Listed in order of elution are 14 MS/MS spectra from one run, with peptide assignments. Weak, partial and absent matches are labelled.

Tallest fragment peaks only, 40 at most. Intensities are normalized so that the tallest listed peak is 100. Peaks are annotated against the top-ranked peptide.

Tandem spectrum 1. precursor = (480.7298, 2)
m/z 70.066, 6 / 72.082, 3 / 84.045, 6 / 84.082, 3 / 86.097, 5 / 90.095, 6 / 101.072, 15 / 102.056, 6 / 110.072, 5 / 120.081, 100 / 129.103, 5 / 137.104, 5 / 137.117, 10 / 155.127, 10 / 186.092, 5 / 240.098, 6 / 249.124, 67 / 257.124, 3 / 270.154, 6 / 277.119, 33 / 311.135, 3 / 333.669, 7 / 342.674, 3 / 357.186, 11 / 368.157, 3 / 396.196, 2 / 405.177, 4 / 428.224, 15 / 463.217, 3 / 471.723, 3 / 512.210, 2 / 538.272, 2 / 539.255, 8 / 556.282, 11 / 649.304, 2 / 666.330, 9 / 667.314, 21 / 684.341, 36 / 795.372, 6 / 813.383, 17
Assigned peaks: 84.045 (Imm-E-H2O) | 101.072 (Imm-Q) | 102.056 (Imm-E) | 120.081 (Imm-F) | 137.117 (y1-H2O) | 155.127 (y1) | 249.124 (a2) | 257.124 (int(QQ)) | 270.154 (y2) | 277.119 (b2) | 333.669 (y6-H2O(2+)) | 342.674 (y6(2+)) | 357.186 (y3) | 405.177 (b3) | 428.224 (y4) | 471.723 (p-H2O(2+)) | 538.272 (y5-H2O) | 539.255 (y5-NH3) | 556.282 (y5) | 666.330 (y6-H2O) | 667.314 (y6-NH3) | 684.341 (y6) | 795.372 (y7-H2O) | 813.383 (y7)
Sequence: FEQQASDK[+8.0142]
How sure: high
Share of listed intensity explained: 86%
Order not shown by the fragments: none

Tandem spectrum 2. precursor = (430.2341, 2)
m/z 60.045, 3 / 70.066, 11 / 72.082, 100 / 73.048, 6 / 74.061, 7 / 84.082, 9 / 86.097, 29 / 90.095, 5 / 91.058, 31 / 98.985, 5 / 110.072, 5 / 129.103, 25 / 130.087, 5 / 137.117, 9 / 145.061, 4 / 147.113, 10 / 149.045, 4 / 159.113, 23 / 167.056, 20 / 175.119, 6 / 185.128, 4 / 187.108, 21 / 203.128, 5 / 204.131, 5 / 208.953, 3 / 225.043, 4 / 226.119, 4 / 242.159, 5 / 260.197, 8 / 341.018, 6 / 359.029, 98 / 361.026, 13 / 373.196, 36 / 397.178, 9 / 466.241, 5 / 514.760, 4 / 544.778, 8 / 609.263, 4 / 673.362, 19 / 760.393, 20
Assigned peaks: 60.045 (Imm-S) | 72.082 (Imm-V) | 86.097 (Imm-L/I) | 137.117 (y1-H2O) | 159.113 (a2) | 187.108 (b2) | 226.119 (b3-H2O) | 242.159 (y2) | 673.362 (y7) | 760.393 (y8)
Sequence: VSGSSSISK[+8.0142]
How sure: low

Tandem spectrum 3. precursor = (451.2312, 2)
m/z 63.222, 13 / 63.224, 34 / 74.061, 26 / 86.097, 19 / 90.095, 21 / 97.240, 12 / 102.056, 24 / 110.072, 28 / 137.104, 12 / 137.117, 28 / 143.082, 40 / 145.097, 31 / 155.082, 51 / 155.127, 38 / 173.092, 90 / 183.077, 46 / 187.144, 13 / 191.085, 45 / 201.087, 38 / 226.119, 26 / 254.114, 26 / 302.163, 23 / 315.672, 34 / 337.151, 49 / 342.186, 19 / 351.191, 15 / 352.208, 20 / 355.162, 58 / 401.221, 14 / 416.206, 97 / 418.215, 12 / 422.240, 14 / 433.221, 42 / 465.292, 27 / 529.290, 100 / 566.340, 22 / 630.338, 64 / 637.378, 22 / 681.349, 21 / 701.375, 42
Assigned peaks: 74.061 (Imm-T) | 86.097 (Imm-L/I) | 102.056 (a1) | 137.117 (y1-H2O) | 143.082 (int(AA)) | 155.127 (y1) | 173.092 (a2) | 183.077 (b2-H2O) | 201.087 (b2) | 254.114 (b3-H2O) | 302.163 (y2) | 315.672 (y5(2+)) | 342.186 (y6-H2O(2+)) | 351.191 (y6(2+)) | 352.208 (y3-CH4SO) | 355.162 (b4-H2O) | 416.206 (y3) | 465.292 (y4-CH4SO) | 529.290 (y4) | 566.340 (y5-CH4SO) | 630.338 (y5) | 637.378 (y6-CH4SO) | 701.375 (y6)
Sequence: EAATLNM[+15.9949]K[+8.0142]
How sure: high
Share of listed intensity explained: 68%
Order not shown by the fragments: E1-A2

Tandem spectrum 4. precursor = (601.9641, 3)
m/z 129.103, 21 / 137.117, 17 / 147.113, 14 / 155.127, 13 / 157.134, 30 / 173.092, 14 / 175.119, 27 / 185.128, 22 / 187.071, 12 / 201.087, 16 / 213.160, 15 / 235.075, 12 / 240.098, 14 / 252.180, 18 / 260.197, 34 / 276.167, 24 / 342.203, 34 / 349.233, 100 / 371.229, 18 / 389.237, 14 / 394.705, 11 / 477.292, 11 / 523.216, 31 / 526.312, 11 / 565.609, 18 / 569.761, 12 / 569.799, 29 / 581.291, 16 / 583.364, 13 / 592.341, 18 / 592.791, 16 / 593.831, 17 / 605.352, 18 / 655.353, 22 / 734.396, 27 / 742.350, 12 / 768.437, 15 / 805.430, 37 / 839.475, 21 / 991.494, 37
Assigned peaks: 137.117 (y1-H2O) | 155.127 (y1) | 157.134 (a2) | 173.092 (int(EA-CO)) | 175.119 (y3(2+)) | 185.128 (b2) | 187.071 (int(GE)) | 201.087 (int(EA)) | 252.180 (y2) | 349.233 (y3) | 394.705 (y7-NH3(2+)) | 477.292 (y4) | 605.352 (y5) | 734.396 (y6) | 742.350 (b7) | 805.430 (y7) | 991.494 (y9)
Sequence: ALTNNNNAGEAEQQPPK[+8.0142]
How sure: high
Share of listed intensity explained: 49%
Order not shown by the fragments: A1-L2, T3-N7, G9-E10

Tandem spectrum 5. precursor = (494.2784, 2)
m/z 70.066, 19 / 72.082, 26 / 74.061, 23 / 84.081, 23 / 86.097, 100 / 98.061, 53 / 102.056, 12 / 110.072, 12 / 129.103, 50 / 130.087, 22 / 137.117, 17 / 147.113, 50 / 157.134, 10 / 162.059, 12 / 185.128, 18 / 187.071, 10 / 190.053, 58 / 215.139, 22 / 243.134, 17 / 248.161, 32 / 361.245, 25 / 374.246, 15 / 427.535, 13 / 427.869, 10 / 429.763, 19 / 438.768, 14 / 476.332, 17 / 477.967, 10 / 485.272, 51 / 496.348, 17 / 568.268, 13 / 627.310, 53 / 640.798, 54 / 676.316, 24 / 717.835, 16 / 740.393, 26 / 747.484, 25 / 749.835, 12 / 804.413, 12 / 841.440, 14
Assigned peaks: 74.061 (Imm-T) | 84.081 (Imm-K-NH3) | 86.097 (Imm-L/I) | 102.056 (Imm-E) | 129.103 (y1-H2O) | 130.087 (y1-NH3) | 147.113 (y1) | 248.161 (y2) | 361.245 (y3) | 485.272 (p-H2O(2+)) | 627.310 (b5) | 740.393 (b6) | 841.440 (b7)
Sequence: [+42.0106]-ARELDITK
How sure: very low

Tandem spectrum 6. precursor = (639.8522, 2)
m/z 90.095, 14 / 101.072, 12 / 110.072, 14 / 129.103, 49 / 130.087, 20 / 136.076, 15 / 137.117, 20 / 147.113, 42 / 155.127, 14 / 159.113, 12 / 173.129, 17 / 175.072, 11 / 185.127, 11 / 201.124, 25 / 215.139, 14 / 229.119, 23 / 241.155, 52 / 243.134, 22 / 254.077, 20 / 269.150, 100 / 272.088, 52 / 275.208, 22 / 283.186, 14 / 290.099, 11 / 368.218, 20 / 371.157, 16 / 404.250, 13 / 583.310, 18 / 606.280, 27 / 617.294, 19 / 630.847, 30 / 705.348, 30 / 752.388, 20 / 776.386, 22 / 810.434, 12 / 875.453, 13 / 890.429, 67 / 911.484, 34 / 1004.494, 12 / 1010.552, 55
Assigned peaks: 129.103 (y1-H2O) | 130.087 (y1-NH3) | 136.076 (Imm-Y) | 147.113 (y1) | 173.129 (int(VT-CO)) | 201.124 (int(VT)) | 229.119 (int(EV)) | 241.155 (a2) | 269.150 (b2) | 275.208 (y2) | 368.218 (b3) | 404.250 (y3) | 630.847 (p-H2O(2+)) | 810.434 (y6) | 875.453 (b7) | 911.484 (y7) | 1004.494 (b8) | 1010.552 (y8)
Sequence: [+26.0157]-IEVTYKDEKK
How sure: low

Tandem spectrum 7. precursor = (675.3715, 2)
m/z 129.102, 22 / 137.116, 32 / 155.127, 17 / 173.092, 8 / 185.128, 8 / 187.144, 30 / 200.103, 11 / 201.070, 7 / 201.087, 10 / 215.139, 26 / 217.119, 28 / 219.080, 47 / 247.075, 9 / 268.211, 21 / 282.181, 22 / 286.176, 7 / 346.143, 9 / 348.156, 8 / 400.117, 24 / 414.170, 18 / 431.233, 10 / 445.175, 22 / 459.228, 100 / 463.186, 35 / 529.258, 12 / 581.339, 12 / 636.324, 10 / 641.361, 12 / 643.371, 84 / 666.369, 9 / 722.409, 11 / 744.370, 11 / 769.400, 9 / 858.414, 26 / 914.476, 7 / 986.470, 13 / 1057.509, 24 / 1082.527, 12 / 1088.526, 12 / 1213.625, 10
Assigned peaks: 137.116 (y1-H2O) | 155.127 (y1) | 268.211 (y2) | 581.339 (y5) | 643.371 (p-CH4SO(2+)) | 666.369 (p-H2O(2+)) | 769.400 (b7) | 914.476 (y8) | 1082.527 (b10) | 1213.625 (y11)
Sequence: K[+8.0142]GELSVM[+15.9949]PSEIK[+8.0142]
How sure: fairly high
Share of listed intensity explained: 26%
Order not shown by the fragments: G2-L4, S5-M7, P8-E10

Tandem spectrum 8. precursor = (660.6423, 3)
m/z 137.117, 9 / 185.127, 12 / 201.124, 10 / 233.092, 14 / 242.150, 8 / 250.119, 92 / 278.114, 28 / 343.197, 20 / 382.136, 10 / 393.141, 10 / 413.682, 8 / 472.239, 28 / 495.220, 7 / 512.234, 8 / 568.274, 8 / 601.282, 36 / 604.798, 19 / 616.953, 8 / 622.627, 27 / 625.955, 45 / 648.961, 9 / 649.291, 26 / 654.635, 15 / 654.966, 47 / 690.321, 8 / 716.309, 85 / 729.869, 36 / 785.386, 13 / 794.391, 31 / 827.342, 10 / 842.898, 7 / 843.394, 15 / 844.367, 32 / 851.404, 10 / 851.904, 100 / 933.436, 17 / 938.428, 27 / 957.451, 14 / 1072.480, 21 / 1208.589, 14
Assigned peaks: 185.127 (y1) | 242.150 (int(LQ)) | 250.119 (a2) | 278.114 (b2) | 343.197 (y3) | 382.136 (int(DEH)) | 393.141 (b3) | 413.682 (y7-H2O(2+)) | 472.239 (y4) | 495.220 (int(DEHL)) | 512.234 (b8(2+)) | 568.274 (y14(3+)) | 601.282 (y5) | 604.798 (y10(2+)) | 622.627 (y15(3+)) | 654.635 (p-H2O(3+)) | 654.966 (p-NH3(3+)) | 690.321 (b11(2+)) | 716.309 (y6) | 729.869 (y12(2+)) | 785.386 (y13-H2O(2+)) | 794.391 (y13(2+)) | 827.342 (y7-NH3) | 842.898 (y14-H2O(2+)) | 843.394 (y14-NH3(2+)) | 844.367 (y7) | 851.904 (y14(2+)) | 933.436 (y15(2+)) | 957.451 (y8) | 1072.480 (y9) | 1208.589 (y10)
Sequence: NYDEHLK[+8.0142]DLQDEESAR[+10.0083]
How sure: high
Share of listed intensity explained: 83%
Order not shown by the fragments: H5-L6, S14-A15

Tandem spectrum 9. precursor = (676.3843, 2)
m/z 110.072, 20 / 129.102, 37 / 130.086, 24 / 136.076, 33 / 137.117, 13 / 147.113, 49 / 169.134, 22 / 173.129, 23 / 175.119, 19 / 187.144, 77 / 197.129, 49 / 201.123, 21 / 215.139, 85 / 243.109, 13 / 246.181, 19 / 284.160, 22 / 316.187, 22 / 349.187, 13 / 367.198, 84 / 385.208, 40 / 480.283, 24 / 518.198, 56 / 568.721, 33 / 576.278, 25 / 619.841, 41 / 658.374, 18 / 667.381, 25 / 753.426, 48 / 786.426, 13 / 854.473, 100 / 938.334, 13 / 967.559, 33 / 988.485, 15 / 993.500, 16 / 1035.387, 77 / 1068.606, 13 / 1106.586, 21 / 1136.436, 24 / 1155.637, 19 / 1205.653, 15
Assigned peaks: 110.072 (Imm-H) | 129.102 (y1-H2O) | 130.086 (y1-NH3) | 147.113 (y1) | 169.134 (a2) | 187.144 (int(TI-CO)) | 197.129 (b2) | 215.139 (int(TI)) | 246.181 (y2) | 284.160 (b3) | 316.187 (int(TIT)) | 367.198 (b4-H2O) | 385.208 (b4) | 480.283 (b5-H2O) | 667.381 (p-H2O(2+)) | 753.426 (y7) | 854.473 (y8) | 967.559 (y9) | 993.500 (b10) | 1068.606 (y10) | 1106.586 (b11) | 1155.637 (y11) | 1205.653 (b12)
Sequence: [+26.0157]-LGSTITGHAELVK
How sure: very low

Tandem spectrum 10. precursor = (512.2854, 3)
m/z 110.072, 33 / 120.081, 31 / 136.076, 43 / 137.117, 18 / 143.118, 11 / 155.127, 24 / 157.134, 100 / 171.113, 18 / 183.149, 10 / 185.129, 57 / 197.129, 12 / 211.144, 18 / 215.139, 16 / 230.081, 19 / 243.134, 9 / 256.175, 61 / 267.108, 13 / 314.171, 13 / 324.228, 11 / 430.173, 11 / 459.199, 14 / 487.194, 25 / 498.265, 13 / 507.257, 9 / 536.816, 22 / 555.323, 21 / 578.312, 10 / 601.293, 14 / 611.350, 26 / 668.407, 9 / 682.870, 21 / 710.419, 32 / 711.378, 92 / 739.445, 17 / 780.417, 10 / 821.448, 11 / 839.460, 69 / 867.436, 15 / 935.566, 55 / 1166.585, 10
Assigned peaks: 110.072 (Imm-H) | 136.076 (Imm-Y) | 137.117 (y1-H2O) | 143.118 (a2) | 155.127 (y1) | 157.134 (int(AI-CO)) | 171.113 (b2) | 185.129 (int(AI)) | 197.129 (int(PV)) | 256.175 (y2) | 267.108 (int(EH)) | 430.173 (int(YEH)) | 487.194 (int(GYEH)) | 536.816 (y10(2+)) | 555.323 (y5) | 668.407 (y6) | 682.870 (y12(2+)) | 711.378 (y13(2+)) | 739.445 (y7) | 867.436 (b8) | 935.566 (y9)
Sequence: LGYEHPVAIALDTK[+8.0142]
How sure: high
Share of listed intensity explained: 66%
Order not shown by the fragments: Y3-E4, P6-V7, A10-D12

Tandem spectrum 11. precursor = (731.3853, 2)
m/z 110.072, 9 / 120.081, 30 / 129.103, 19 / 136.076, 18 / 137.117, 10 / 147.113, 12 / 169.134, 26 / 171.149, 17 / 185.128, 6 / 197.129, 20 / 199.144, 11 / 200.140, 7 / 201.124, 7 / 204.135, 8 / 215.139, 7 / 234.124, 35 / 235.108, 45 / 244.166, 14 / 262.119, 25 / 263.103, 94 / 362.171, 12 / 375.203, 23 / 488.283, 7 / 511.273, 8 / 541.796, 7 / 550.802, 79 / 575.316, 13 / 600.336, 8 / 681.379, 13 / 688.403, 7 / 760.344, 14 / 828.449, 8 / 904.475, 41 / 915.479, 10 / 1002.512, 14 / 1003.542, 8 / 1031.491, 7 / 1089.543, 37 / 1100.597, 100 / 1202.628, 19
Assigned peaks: 120.081 (Imm-F) | 129.103 (y1-H2O) | 147.113 (y1) | 169.134 (int(VP-CO)) | 197.129 (int(VP)) | 201.124 (int(LS)) | 204.135 (y2) | 235.108 (a2) | 263.103 (b2) | 362.171 (b3) | 488.283 (y5) | 541.796 (y11-H2O(2+)) | 550.802 (y11(2+)) | 575.316 (y6) | 600.336 (y12(2+)) | 688.403 (y7) | 904.475 (y9) | 1003.542 (y10) | 1100.597 (y11)
Sequence: N[+0.9840]FVPVSELSGQVGK
How sure: high
Share of listed intensity explained: 63%
Order not shown by the fragments: N1-F2, S6-E7, G10-V12

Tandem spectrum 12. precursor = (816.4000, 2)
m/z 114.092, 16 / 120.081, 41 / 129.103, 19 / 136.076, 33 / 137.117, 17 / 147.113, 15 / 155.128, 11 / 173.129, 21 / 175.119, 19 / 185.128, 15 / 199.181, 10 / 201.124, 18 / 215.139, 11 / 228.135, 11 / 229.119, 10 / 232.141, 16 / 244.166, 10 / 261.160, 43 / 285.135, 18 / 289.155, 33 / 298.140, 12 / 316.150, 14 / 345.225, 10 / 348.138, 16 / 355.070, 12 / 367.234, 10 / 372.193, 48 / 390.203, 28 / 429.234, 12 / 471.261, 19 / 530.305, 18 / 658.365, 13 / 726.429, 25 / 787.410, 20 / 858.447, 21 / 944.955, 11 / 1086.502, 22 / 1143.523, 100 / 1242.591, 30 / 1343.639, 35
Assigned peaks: 114.092 (a1) | 120.081 (Imm-F) | 173.129 (int(TV-CO)) | 175.119 (y1) | 201.124 (int(TV)) | 232.141 (y2) | 261.160 (a2) | 289.155 (b2) | 345.225 (y3) | 372.193 (b3-H2O) | 390.203 (b3) | 471.261 (b4-H2O) | 530.305 (y5) | 658.365 (y6) | 787.410 (y7) | 858.447 (y8) | 1086.502 (y9) | 1143.523 (y10) | 1242.591 (y11) | 1343.639 (y12)
Sequence: [+42.0106]-VFTVGC[+125.0477]AEQGQLGR
How sure: medium

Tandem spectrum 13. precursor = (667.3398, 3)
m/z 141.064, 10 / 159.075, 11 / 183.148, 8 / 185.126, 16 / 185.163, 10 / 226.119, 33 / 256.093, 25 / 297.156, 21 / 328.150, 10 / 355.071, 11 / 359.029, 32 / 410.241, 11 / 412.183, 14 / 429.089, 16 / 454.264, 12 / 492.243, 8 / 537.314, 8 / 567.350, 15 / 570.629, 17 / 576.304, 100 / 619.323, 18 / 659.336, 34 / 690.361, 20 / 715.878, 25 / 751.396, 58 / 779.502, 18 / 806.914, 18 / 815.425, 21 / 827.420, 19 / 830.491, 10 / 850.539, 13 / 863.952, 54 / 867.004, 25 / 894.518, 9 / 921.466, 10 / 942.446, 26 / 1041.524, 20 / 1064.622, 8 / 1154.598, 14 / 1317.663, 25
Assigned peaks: 141.064 (b2-H2O) | 159.075 (b2) | 185.126 (y1) | 226.119 (int(PQ)) | 256.093 (b3-H2O) | 297.156 (int(PQA)) | 410.241 (int(PQAI)) | 412.183 (int(DPQA)) | 576.304 (y14(3+)) | 619.323 (y4) | 659.336 (y10(2+)) | 690.361 (y5) | 715.878 (y11(2+)) | 751.396 (y12(2+)) | 806.914 (y13-NH3(2+)) | 815.425 (y13(2+)) | 827.420 (y6) | 863.952 (y14(2+)) | 921.466 (y15(2+)) | 942.446 (y7) | 1041.524 (y8) | 1154.598 (y9) | 1317.663 (y10)
Sequence: ASDPQAIYLVDHAWTFR[+10.0083]
How sure: high
Share of listed intensity explained: 72%
Order not shown by the fragments: A1-S2, W14-F16

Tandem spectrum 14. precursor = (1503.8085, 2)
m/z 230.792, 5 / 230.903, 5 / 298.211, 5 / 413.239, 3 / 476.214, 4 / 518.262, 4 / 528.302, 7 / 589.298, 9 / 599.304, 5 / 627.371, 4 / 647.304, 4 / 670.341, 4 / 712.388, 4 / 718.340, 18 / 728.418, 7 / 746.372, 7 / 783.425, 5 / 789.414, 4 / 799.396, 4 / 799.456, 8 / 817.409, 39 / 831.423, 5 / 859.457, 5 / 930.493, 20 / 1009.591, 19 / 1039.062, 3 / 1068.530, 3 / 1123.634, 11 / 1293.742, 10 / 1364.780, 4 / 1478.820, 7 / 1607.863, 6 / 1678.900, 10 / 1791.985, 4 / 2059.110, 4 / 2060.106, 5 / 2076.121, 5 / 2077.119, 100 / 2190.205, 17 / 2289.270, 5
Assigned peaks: 298.211 (y2) | 413.239 (int(ALEV)) | 476.214 (b5) | 528.302 (y4) | 589.298 (b6) | 599.304 (int(PSTLAE)) | 627.371 (y5) | 718.340 (b7) | 728.418 (y6) | 789.414 (a8) | 799.396 (b8-H2O) | 799.456 (y7) | 817.409 (b8) | 930.493 (b9) | 1009.591 (y9) | 1039.062 (y20(2+)) | 1123.634 (y10) | 1293.742 (y12) | 1364.780 (y13) | 1478.820 (y14) | 1607.863 (y15) | 1678.900 (y16) | 1791.985 (y17) | 2059.110 (y20-H2O) | 2060.106 (y20-NH3) | 2077.119 (y20) | 2190.205 (y21) | 2289.270 (y22)
Sequence: AFADALEVIPSTLAENAGLNPIATVTELR[+10.0083]
How sure: high
Share of listed intensity explained: 86%
Order not shown by the fragments: A1-A5, P10-T12, G18-L19, P21-I22, T26-E27, L28-R29

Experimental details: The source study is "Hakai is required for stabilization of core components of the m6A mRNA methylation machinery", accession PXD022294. The sample material stems from Drosophila melanogaster. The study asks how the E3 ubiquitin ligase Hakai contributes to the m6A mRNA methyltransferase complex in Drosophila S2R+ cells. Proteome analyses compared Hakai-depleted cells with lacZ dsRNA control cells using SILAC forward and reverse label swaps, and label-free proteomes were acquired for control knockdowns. Experimental condition: strain: S2R+; material: cells; silac mix: Hakai knockdown (heavy) vs lacZ control knockdown (light), forward. The proteins had been digested by trypsin. Note that the data were acquired on Q Exactive Plus with HCD fragmentation.